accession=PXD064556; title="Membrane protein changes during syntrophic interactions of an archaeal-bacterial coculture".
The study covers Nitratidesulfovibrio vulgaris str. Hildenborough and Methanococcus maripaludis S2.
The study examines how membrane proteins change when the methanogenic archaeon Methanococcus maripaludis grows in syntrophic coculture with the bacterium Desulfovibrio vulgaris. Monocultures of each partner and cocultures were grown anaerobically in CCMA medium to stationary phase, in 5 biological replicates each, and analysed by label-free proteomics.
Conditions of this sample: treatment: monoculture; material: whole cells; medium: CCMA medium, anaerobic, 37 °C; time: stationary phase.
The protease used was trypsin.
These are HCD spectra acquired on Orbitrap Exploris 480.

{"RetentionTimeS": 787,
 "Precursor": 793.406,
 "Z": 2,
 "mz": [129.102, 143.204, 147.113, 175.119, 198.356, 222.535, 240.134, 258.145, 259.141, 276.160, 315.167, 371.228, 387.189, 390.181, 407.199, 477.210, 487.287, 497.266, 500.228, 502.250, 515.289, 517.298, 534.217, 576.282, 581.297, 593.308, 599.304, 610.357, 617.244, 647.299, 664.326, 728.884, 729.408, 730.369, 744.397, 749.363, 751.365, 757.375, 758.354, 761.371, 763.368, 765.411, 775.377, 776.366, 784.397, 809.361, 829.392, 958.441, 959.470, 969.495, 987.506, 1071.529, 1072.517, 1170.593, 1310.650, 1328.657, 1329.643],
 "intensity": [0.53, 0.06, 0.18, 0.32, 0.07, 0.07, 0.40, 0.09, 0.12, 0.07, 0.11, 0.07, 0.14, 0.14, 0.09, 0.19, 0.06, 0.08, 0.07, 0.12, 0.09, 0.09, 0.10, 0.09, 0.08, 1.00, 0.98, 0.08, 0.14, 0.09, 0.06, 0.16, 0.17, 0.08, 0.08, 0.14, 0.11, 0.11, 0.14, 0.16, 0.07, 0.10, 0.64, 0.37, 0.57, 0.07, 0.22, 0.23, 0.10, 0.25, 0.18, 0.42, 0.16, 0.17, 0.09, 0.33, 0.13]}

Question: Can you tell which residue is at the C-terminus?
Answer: Lysine, written K.

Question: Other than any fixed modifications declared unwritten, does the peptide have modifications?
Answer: No, nothing to report.

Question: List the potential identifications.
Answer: EKGTVLETEPPEEK, almost certain

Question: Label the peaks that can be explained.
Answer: 599.304 y5 | 784.397 precursor-H2O^2 | 129.102 y1-H2O | 1071.529 y9 | 240.134 b2-H2O | 1328.657 y12 | 969.495 b9-H2O | 958.441 y8 | 829.392 y7 | 147.113 y1 | 987.506 b9 | 1170.593 y10 | 728.884 y13^2 | 387.189 y3-H2O | 502.250 y4 | 315.167 b3 | 258.145 b2 | 515.289 b5 | 1310.650 b12 | 581.297 y5-H2O | 610.357 b6-H2O | 497.266 b5-H2O | 371.228 internal GTVL | 276.160 y2 | 487.287 a5

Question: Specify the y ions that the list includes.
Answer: y1, y2, y4, y5, y7, y8, y9, y10, y12 and y13.